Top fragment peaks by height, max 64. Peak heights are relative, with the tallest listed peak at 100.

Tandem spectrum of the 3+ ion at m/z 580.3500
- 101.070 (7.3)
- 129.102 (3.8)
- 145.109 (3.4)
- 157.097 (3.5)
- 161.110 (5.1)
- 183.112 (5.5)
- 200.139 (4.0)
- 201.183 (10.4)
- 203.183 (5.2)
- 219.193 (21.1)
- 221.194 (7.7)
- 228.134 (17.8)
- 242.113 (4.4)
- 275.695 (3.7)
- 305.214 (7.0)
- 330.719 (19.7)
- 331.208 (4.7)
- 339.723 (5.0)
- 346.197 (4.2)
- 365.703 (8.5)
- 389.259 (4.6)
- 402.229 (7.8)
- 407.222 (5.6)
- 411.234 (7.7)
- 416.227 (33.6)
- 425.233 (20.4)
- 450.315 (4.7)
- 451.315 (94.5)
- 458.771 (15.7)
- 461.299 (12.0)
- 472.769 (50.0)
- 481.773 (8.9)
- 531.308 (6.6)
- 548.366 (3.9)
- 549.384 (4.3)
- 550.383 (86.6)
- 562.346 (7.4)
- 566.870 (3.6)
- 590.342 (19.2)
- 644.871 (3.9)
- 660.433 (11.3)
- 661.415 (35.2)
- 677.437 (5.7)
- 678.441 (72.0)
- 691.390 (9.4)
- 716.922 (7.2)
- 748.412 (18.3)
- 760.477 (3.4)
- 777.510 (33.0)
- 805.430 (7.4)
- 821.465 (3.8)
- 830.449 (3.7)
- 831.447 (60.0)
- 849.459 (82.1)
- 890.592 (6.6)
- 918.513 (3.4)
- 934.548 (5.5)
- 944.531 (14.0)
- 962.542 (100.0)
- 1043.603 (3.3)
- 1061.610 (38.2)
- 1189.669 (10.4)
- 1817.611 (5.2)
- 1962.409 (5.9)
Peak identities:
101.070: immonium Q
200.139: int(VQ-CO)
228.134: int(VQ)
275.695: y2(2+)
305.214: tag ion
331.208: y3-NH3(2+)
339.723: y3(2+)
389.259: y4(2+)
451.315: y1
461.299: b2
550.383: y2
562.346: a3
590.342: b3
660.433: y3-H2O
661.415: y3-NH3
678.441: y3
691.390: b4
748.412: b5
760.477: y4-NH3
777.510: y4
821.465: a6
831.447: b6-H2O
849.459: b6
890.592: y5
934.548: a7
944.531: b7-H2O
962.542: b7
1043.603: b8-H2O
1061.610: b8
1189.669: b9
Call: (+304.21)-GVETGTLVQVK(+304.21) (99%)
Modifications: an iTRAQ 8-plex tag on the N-terminus and an iTRAQ 8-plex tag on K11
Error: -9.7 ppm
Bonds covered: 9 of 10
Order not shown by the fragments: G1-V2

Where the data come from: Sample from Phaeodactylum tricornutum. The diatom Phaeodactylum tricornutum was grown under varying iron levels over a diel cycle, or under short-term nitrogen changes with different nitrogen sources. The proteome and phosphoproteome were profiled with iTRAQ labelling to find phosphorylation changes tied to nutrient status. Sample conditions: material: cells; fraction: fraction 4. Instrument: LTQ Orbitrap Velos.